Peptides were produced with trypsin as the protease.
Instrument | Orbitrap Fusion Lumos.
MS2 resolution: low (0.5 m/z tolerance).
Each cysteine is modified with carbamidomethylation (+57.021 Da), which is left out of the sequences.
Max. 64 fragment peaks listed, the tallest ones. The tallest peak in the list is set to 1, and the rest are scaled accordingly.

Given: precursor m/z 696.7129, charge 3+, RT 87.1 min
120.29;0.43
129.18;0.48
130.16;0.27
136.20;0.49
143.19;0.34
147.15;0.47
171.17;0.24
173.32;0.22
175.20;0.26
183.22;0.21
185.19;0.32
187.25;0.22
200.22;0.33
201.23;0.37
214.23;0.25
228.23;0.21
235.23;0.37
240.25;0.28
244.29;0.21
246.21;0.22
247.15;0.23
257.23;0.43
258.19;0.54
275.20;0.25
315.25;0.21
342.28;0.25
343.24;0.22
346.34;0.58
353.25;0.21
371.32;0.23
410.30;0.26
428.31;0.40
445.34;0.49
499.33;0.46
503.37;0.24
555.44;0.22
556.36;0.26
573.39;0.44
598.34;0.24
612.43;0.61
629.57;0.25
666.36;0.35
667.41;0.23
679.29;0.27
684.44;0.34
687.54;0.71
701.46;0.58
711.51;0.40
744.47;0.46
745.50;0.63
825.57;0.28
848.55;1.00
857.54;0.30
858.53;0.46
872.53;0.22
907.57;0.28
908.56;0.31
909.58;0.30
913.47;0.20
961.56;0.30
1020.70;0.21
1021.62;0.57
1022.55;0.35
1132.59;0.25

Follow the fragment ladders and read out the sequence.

Taking the precursor at m/z 696.7129 with its charge of 3+, we get a neutral mass of 2087.117 Da.

y series, C-terminal end first, starting from the mass of water plus a proton (19.018):
y1 147.15: +128.13 = K/Q
y2 275.20: +128.05 = K/Q
y3 346.34: +71.14 = A
y4 445.34: +99.00 = V
y5 573.39: +128.05 = K/Q
y6 701.46: +128.07 = K/Q
y7 848.55: +147.09 = F
y8 961.56: +113.01 = L/I
y10 1132.59: +171.03 = a gap that fits G + N (order open)
Gap from the last y ion to MH+: 955.53 = a gap of unknown composition

From a start of one proton (1.007), the b ions read from the N-terminal end:
b(n) 187.25: +186.24 = a gap that fits W, or A + D, or E + G, or S + V (order open)
b(n) 315.25: +128.00 = K/Q
b(n) 428.31: +113.06 = L/I
b(n) 499.33: +71.02 = A
b(n) 612.43: +113.10 = L/I
b(n) 711.51: +99.08 = V
b(n) 825.57: +114.06 = N

Across the two ladders, b 825.57 to the complement of y 1132.59: 130.97 = M

So far the sequence reads [186.24](K/Q)LALVNM[171.03]LF(K/Q)(K/Q)VA(K/Q)(K/Q), with masses in place of the unread parts. Mass does not tell L from I, so L stands for either.

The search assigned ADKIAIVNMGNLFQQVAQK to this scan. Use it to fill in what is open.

186.24 = AD (calculated 186.064)
171.03 = GN (calculated 171.064)
Whole peptide: calculated 2087.120 Da, measured 2087.117.

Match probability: 99%
Fragment annotation: 120.29 = F immonium, 129.18 = y(1)-H2O, 147.15 = y(1), 187.25 = b(2), 257.23 = y(2)-H2O, 275.20 = y(2), 315.25 = b(3), 346.34 = y(3), 410.30 = b(4)-H2O, 428.31 = b(4), 445.34 = y(4), 499.33 = b(5), 555.44 = b(11)-H2O 2+ or y(5)-H2O, 556.36 = y(5)-NH3, 573.39 = y(5), 612.43 = b(6), 701.46 = y(6), 711.51 = b(7), 825.57 = b(8), 848.55 = y(7), 907.57 = b(17) 2+, 961.56 = y(8), 1132.59 = y(10)